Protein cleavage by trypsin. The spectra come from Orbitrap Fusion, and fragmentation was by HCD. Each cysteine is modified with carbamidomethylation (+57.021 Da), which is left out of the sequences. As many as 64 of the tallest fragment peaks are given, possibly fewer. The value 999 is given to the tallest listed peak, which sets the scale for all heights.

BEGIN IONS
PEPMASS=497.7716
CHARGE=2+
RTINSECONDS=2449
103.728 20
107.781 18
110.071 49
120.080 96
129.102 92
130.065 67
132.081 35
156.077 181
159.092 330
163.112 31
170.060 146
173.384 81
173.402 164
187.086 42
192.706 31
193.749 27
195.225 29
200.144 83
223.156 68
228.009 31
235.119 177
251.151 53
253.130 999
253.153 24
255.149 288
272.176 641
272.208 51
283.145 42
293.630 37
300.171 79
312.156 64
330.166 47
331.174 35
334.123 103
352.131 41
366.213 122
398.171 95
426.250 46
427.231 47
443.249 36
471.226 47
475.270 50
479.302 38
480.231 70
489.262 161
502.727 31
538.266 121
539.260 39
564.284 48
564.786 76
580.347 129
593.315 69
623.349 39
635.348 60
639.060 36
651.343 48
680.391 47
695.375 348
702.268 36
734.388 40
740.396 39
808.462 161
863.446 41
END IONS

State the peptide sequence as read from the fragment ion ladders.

Precursor record: m/z 497.7716 | charge 2+ | neutral mass 993.529 Da.

y series, C-terminal end first, starting from the mass of water plus a proton (19.018):
y1 156.077: +137.059 = H
y2 253.130: +97.053 = P
y3 366.213: +113.083 = L/I
y4 479.302: +113.089 = L/I
y5 580.347: +101.045 = T
y6 695.375: +115.028 = D
y7 808.462: +113.087 = L/I
Between the last y ion and the whole peptide (MH+): 186.07 = W

The spectrum is assigned to WLDTLLPH, calculated mass 993.528 Da. Telling L from I takes more than these masses.

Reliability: 0.99
Peak identities: 110.071 immonium H, 156.077 y1, 159.092 immonium W, 235.119 y2-H2O, 253.130 y2, 272.176 a2, 300.171 b2, 312.156 LDT-H2O internal, 330.166 LDT internal, 366.213 y3, 443.249 LDTL internal, 479.302 y4, 489.262 precursor-NH3(2+), 580.347 y5, 695.375 y6, 808.462 y7